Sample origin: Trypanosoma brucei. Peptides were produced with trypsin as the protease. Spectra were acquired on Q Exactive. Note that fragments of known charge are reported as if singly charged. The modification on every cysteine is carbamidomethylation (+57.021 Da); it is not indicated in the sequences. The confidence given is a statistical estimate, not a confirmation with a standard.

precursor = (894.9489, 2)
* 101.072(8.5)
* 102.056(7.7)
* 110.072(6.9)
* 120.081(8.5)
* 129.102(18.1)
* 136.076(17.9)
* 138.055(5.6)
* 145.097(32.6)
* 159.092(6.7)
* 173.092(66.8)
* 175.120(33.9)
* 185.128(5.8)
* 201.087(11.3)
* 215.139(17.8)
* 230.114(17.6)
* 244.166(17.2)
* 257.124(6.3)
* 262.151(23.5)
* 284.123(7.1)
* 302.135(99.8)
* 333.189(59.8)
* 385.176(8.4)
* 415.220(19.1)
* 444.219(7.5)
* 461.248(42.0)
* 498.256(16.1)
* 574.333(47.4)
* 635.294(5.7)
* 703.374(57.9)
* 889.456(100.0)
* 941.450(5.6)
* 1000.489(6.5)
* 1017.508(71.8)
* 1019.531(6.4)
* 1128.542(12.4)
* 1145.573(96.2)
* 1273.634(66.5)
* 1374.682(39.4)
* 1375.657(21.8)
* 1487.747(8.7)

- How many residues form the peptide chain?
  Residue count: 15.

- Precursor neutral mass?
  A neutral mass of 1787.883 Da follows from (m/z − 1.00728) × 2.

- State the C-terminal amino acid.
  Arginine, R.

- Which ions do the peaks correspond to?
  101.072 (imm Q), 102.056 (imm E), 145.097 (a2), 159.092 (imm W), 173.092 (b2), 175.120 (y1), 201.087 (internal AE), 215.139 (internal LT), 230.114 (internal TQ), 257.124 (internal QQ), 262.151 (y2), 284.123 (b3-H2O), 302.135 (b3), 333.189 (y3), 415.220 (b4), 444.219 (y4-NH3), 461.248 (y4), 498.256 (b5-H2O), 574.333 (y5), 703.374 (y6), 889.456 (y7), 1000.489 (y8-NH3), 1017.508 (y8), 1128.542 (y9-NH3), 1145.573 (y9), 1273.634 (y10), 1374.682 (y11)

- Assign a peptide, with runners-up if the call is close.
  TAELTQQQWELQASR (confidence 99%)

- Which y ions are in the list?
  y1, y2, y3, y4, y5, y6, y7, y8, y9, y10 and y11.